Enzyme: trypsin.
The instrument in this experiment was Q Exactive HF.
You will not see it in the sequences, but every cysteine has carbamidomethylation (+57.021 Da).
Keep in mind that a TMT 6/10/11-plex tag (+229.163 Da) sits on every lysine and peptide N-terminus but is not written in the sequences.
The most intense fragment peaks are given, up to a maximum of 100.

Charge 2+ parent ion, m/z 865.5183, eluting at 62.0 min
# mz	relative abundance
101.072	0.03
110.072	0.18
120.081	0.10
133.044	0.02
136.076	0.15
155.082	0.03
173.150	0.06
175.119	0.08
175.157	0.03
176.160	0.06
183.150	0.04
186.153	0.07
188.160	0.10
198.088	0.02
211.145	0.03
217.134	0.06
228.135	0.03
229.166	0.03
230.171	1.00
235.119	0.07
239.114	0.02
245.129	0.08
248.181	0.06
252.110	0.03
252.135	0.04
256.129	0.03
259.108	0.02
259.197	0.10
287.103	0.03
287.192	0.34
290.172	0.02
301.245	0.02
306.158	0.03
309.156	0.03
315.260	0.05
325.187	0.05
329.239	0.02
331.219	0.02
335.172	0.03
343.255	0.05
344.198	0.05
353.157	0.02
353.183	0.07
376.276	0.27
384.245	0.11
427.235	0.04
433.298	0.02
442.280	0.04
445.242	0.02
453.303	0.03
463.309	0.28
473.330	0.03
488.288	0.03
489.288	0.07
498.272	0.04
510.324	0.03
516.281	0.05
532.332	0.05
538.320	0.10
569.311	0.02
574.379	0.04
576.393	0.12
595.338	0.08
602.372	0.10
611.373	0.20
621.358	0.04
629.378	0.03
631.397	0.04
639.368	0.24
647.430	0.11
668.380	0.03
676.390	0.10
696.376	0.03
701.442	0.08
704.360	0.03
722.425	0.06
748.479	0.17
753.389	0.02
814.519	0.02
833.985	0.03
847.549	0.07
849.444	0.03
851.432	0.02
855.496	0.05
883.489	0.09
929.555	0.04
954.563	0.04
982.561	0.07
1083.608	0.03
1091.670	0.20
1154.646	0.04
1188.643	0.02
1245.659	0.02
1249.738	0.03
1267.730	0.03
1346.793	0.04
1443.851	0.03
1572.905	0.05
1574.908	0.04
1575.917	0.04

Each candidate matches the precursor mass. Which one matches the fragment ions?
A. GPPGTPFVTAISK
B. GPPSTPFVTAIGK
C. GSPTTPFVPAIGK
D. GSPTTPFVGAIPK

Option: A; peptide: GPPGTPFVTAISK.

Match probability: 99%
Peaks accounted for:
120.081: imm(F)
230.171: tag ion
252.135: internal-PPG
256.129: internal-PGT
259.197: a1
287.192: b1
344.198: internal-PFV
353.183: internal-PPGT
376.276: y1
384.245: b2
445.242: internal-TPFV
453.303: a3
463.309: y2
510.324: a4
516.281: internal-PFVTA
538.320: b4
576.393: y3
611.373: a5
621.358: b5-H2O
639.368: b5
647.430: y4
722.425: y12^2
748.479: y5
847.549: y6
855.496: a7
883.489: b7
954.563: a8
982.561: b8
1083.608: b9
1091.670: y8
1154.646: b10
1249.738: y10
1267.730: b11
1346.793: y11
1443.851: y12